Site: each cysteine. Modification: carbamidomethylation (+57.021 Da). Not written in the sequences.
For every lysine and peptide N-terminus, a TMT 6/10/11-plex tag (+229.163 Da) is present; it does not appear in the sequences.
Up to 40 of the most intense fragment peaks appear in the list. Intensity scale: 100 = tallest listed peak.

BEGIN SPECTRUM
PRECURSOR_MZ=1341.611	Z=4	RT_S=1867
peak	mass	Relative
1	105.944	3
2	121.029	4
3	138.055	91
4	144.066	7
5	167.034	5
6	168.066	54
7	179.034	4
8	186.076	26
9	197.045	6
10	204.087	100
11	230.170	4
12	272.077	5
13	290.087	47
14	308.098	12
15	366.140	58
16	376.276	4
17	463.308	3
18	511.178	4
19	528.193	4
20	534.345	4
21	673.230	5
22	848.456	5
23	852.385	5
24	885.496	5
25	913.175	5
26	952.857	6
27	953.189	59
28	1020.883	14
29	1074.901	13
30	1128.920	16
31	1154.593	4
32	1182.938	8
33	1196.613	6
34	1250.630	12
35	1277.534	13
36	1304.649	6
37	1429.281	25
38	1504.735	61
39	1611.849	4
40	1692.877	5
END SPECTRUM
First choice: not identified
Precursor neutral mass: 5362.415 Da

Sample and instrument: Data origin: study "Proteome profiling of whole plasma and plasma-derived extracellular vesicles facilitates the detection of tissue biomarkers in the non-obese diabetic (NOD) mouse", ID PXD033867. The sample originates from Mus musculus. Plasma from pre-diabetic NOD mice (a type 1 diabetes model) was profiled as whole depleted plasma and as plasma-derived extracellular vesicle fractions. The aim was to test whether parallel analysis increases proteome depth and helps find tissue-enriched proteins. Sample details: strain: NOD; fraction: HiRIEF fraction 01. Digested with trypsin. Fragment spectra were generated by HCD and measured on Q Exactive HF.